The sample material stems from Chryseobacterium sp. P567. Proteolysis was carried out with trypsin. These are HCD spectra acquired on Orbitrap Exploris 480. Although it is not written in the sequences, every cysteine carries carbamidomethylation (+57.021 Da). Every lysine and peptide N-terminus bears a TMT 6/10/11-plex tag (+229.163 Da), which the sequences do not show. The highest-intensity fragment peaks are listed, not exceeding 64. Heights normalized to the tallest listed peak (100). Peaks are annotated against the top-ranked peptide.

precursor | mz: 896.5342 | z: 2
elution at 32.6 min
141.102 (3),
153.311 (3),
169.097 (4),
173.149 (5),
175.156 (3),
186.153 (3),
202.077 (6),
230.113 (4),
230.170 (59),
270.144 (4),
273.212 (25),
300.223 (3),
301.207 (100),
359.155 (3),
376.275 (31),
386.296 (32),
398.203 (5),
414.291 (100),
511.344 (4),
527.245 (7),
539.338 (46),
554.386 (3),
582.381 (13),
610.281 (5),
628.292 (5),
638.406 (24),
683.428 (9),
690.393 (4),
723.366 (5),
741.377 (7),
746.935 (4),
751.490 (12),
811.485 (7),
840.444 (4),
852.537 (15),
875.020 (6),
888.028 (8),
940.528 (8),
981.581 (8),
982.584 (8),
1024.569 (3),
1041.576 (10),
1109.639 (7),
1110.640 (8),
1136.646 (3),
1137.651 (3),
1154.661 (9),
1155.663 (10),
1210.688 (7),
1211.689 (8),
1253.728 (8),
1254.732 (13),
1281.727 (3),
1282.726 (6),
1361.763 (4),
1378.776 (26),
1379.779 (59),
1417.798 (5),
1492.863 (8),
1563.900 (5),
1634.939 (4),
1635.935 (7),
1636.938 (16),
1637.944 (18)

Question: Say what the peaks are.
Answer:
- 376.28: y1 +K
- 539.34: y2 +Y
- 638.41: y3 +V
- 751.49: y4 +L
- 852.54: y5 +T
- 981.58: y6 +E
- 1109.64: y7 +Q
- 1210.69: y8 +T
- 1281.73: y9 +A
- 1378.78: y10 +P
- 301.21: b1 +A
- 414.29: b2 +L
- 511.34: b3 +P
- 582.38: b4 +A
- 683.43: b5 +T
- 811.49: b6 +Q
- 940.53: b7 +E
- 1041.58: b8 +T
- 1154.66: b9 +L
- 1253.73: b10 +V
- 1136.65: b9-H2O
- 273.21: a1
- 386.30: a2
- 554.39: a4
- 888.03: precursor-NH3 2+
- 141.10: internal-PA-CO
- 169.10: internal-PA
- 230.11: internal-TQ
- 270.14: internal-PAT
- 359.16: internal-TQE
- 398.20: internal-PATQ
- 527.25: internal-PATQE
- 628.29: internal-PATQET
- 230.17: intact tag
- 982.58: y6 isotope
- 1110.64: y7 isotope
- 1137.65: b9-H2O isotope
- 1155.66: b9 isotope
- 1211.69: y8 isotope

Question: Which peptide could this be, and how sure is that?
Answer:
  ALPATQETLVYK, probability 99%

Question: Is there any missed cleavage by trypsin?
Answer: It has none.

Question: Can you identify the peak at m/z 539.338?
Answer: mz=539.338; ion=y2; description=the last 2 residues (YK), charge 1+

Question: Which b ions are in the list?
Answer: b1, b2, b3, b4, b5, b6, b7, b8, b9 and b10.

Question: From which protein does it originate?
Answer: DUF2911 domain-containing protein (EU348_02765, A0A411DID1, Chryseobacterium indologenes), residues 141 to 152.